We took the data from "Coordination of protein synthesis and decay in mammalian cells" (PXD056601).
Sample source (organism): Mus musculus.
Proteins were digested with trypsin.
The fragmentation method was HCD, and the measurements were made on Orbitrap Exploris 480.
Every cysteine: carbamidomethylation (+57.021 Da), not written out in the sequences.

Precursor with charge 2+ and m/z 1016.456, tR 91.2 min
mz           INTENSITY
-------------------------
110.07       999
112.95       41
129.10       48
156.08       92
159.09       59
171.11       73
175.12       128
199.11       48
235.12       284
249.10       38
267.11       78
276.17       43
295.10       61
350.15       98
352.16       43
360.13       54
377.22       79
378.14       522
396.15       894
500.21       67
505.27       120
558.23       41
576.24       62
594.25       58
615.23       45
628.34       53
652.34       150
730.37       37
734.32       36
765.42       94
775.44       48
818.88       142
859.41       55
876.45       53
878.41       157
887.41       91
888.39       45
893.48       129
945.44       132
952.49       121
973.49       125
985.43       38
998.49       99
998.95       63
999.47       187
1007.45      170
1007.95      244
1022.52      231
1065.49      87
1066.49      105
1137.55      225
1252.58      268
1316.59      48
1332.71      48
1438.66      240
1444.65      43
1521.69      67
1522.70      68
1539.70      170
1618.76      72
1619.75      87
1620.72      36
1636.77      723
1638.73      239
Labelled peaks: y1 +R at 175.12; y2 +T at 276.17; y3 +T at 377.22; y4 +Q at 505.27; y5 +F at 652.34; y6 +L at 765.42; y7 +Q at 893.48; y8 +E at 1022.52; y9 +D at 1137.55; y10 +D at 1252.58; y11 +W at 1438.66; y12 +T at 1539.70; y13 +P at 1636.77; y13(2+) at 818.88; y14(2+) +H at 887.41; b3 +EEH at 396.15; b5 +PT at 594.25; y7-NH3 at 876.45; y12-H2O at 1521.69; y13-H2O at 1618.76; y14-H2O(2+) at 878.41; b3-H2O at 378.14; b5-H2O at 576.24; p-H2O(2+) at 1007.45; PT-CO internal at 171.11; PT internal at 199.11; HP internal at 235.12; EH-H2O internal at 249.10; EH internal at 267.11; PTWD internal at 500.21; imm H at 110.07; imm W at 159.09; p-H2O(2+)+i at 1007.95; y12-H2O+i at 1522.70; y13-H2O+i at 1619.75
Call: EEHPTWDDEQLFQTTR, probability 99%
PTMs: none
Chemical formula: C88H126N24O32
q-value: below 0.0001
Protein: Prostaglandin G/H synthase 1 (Ptgs1, P22437)
Residues: 320-335
Taxon: Mus musculus
Precursor neutral mass: 2030.897 Da
Order taken from the database: none